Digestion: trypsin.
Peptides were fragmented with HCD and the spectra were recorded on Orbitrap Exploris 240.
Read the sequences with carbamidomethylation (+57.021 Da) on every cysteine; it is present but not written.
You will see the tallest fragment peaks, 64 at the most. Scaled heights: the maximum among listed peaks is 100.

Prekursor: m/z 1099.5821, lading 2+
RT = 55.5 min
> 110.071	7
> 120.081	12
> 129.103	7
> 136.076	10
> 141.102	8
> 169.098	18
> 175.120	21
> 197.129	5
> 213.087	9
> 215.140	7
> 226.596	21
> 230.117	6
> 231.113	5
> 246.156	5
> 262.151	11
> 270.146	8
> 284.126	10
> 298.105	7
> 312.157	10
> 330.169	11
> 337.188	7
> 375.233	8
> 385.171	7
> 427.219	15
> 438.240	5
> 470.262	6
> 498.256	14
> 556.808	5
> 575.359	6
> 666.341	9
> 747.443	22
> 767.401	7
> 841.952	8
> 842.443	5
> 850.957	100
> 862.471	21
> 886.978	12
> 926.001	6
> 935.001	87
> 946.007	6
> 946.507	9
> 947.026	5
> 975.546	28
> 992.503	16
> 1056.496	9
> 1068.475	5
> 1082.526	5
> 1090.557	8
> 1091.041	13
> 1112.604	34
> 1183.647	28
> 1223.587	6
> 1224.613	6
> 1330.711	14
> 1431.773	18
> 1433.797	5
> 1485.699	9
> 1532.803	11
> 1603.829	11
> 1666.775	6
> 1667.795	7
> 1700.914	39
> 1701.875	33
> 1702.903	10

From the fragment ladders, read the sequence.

With m/z 1099.5821 and charge 2+, the precursor has a neutral mass of 2197.150 Da.

y series, read from the C-terminus, beginning at water plus a proton (19.018):
y1 175.120: +156.102 = R
y2 262.151: +87.031 = S
y3 375.233: +113.082 = L/I
y5 575.359: +200.126 = a gap that fits L/I + S, or T + V (order open)
y7 747.443: +172.084 = a gap that fits A + T (order open)
y8 862.471: +115.028 = D
y9 975.546: +113.075 = L/I
y10 1112.604: +137.058 = H
y11 1183.647: +71.043 = A
y12 1330.711: +147.064 = F
y13 1431.773: +101.062 = T
y14 1532.803: +101.030 = T
y15 1603.829: +71.026 = A
Subtracting the last y ion from MH+: 594.33 = residues not identified by this step

b ladder (N-terminus first), start = proton (1.007):
b2 215.140: +214.133 = a gap that fits L/I + T (order open)
b3 330.169: +115.029 = D
b4 427.219: +97.050 = P
b5 498.256: +71.037 = A
b7 666.341: +168.085 = a gap that fits A + P (order open)
b8 767.401: +101.060 = T

Given the precursor mass, the b ion at 498.256 and the y ion at 1603.829 break bonds that are 97.08 apart: P

Combined: <gap 214.133>DPAPATTFAHLD<gap 172.084><gap 200.126>LSR. These steps give only the mass of each gap. L = Leu or Ile.

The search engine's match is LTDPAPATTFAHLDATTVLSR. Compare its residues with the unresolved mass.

214.133 Da is LT, whose residues add up to 214.132.
172.084 Da is AT, whose residues add up to 172.085.
200.126 Da is TV, whose residues add up to 200.116.
Total: 2197.138 Da calculated, 2197.150 Da from the precursor.

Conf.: near certain
Peak annotations: 850.957: y16^2+ | 935.001: y18^2+ | 1700.914: y16 | 1112.604: y10 | 1183.647: y11 | 975.546: y9 | 747.443: y7 | 862.471: y8 | 175.120: y1 | 169.098: internal PA | 1431.773: y13 | 992.503: y19^2+ | 427.219: b4 | 498.256: b5 | 1330.711: y12 | 120.081: imm. F | 1532.803: y14 | 330.169: b3 | 1603.829: y15 | 262.151: y2 | 284.126: internal DPA | 312.157: b3-18 | 666.341: b7 | 213.087: internal DP | 1090.557: precursor-18^2+ | 270.146: internal PAT | 141.102: internal PA-28 | 841.952: y16-18^2+ | 375.233: y3 | 767.401: b8 | 110.071: imm. H | 385.171: internal TDPA | 215.140: b2 | 337.188: internal PAPA | 926.001: y18-18^2+ | 1223.587: b12 | 470.262: a5 | 575.359: y5 | 197.129: b2-18 | 842.443: y16-17^2+ | 556.808: y10^2+